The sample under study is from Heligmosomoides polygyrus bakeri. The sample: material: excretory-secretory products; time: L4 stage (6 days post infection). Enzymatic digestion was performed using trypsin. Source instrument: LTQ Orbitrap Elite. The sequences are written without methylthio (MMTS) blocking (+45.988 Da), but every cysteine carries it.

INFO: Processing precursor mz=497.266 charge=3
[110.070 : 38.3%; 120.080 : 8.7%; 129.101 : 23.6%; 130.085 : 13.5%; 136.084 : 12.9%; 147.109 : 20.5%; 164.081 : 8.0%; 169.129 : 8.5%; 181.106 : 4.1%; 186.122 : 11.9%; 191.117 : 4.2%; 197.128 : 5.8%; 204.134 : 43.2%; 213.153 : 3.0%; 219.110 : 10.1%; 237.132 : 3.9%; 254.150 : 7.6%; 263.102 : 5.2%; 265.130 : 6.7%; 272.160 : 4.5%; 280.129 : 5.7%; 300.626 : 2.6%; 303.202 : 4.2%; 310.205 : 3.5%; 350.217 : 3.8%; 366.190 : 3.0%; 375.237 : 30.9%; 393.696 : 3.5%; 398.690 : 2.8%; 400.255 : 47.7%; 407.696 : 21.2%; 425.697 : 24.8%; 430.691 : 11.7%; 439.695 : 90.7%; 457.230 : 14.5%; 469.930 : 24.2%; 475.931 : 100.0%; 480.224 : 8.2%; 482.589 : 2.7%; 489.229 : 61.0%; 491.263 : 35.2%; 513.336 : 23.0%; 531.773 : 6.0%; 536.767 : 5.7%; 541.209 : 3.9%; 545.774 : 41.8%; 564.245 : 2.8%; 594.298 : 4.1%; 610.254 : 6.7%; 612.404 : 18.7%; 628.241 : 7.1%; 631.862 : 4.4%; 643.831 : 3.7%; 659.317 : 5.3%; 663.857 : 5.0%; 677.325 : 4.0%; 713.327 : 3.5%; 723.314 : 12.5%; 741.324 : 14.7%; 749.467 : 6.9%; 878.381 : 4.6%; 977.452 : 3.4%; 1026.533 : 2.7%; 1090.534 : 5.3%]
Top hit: (+26)-HTM(ox)ESLHVIPVGK
Certainty: medium, 75%
Neutral mass: 1488.776 Da
Assigned peaks: H immonium 110.070; y1-H2O 129.101; y1-NH3 130.085; a1 136.084; b1 164.081; y2-H2O 186.122; internal PV 197.128; y2 204.134; a2 237.132; internal PVG 254.150; b2 265.130; y3 303.202; internal LHV 350.217; y7++ 375.237; y4 400.255; b7-H2O++ 430.691; b7++ 439.695; p-CH4SO+++ 475.931; b8-H2O++ 480.224; b8++ 489.229; p-H2O+++ 491.263; y5 513.336; b9-H2O++ 536.767; b4 541.209; b9++ 545.774; b5-CH4SO 564.245; b10++ 594.298; y6 612.404; b5 628.241; y12-CH4SO++ 631.862; b11++ 643.831; y12++ 663.857; b6-CH4SO 677.325; a6 713.327; b6-H2O 723.314; b6 741.324; y7 749.467; b7 878.381; b8 977.452; b9-CH4SO 1026.533; b9 1090.534